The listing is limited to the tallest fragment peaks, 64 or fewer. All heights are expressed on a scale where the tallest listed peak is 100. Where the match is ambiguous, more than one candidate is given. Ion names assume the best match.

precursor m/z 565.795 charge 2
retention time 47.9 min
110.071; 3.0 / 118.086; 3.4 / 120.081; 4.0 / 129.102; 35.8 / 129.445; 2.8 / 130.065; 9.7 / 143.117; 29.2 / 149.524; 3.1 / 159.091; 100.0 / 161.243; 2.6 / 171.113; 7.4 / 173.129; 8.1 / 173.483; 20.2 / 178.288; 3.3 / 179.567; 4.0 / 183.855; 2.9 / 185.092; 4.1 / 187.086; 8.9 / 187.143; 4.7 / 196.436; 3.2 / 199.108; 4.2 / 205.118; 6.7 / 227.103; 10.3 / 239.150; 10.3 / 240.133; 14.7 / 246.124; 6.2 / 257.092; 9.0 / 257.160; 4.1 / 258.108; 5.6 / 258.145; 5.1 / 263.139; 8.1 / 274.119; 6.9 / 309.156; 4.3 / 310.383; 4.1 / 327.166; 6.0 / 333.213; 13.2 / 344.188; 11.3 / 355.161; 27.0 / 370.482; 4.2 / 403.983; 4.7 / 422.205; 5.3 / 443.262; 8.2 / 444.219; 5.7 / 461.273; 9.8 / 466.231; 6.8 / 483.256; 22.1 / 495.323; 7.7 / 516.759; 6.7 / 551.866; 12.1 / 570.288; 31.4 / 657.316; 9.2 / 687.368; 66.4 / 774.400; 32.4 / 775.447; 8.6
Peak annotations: 118.086 [y1 +V]; 205.118 [y2 +S]; 333.213 [y3 +K]; 461.273 [y4 +Q]; 687.368 [y6 +PE]; 344.188 [y6++]; 774.400 [y7 +S]; 171.113 [b2 +GL]; 444.219 [b4 +WS]; 443.262 [y4-H2O]; 143.117 [a2]; 185.092 [int SP]; 199.108 [int PE-CO]; 227.103 [int PE]; 246.124 [int WS-CO]; 257.160 [int QK]; 258.108 [int EQ]; 274.119 [int WS]; 355.161 [int PEQ]; 483.256 [int PEQK]; 570.288 [int PEQKS]; 159.091 [imm W]
Proposed peptides: {"GLWSPEQKSV": "firm"}
Calculated monoisotopic mass: 1129.5768 Da; Matched intensity: 63%; Bond coverage: 7 of 9; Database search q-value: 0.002; Protein match: Intraflagellar transport protein 122 homolog (IFT122, Q9HBG6); Protein positions: 117-126; Neutral mass: 1129.575 Da; Order not fixed by the main ion series: G1-L2, P5-E6

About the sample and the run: Organism of origin: Homo sapiens. Keep in mind that nobody digested this sample with a protease before measuring it. Instrument of acquisition: Orbitrap Fusion.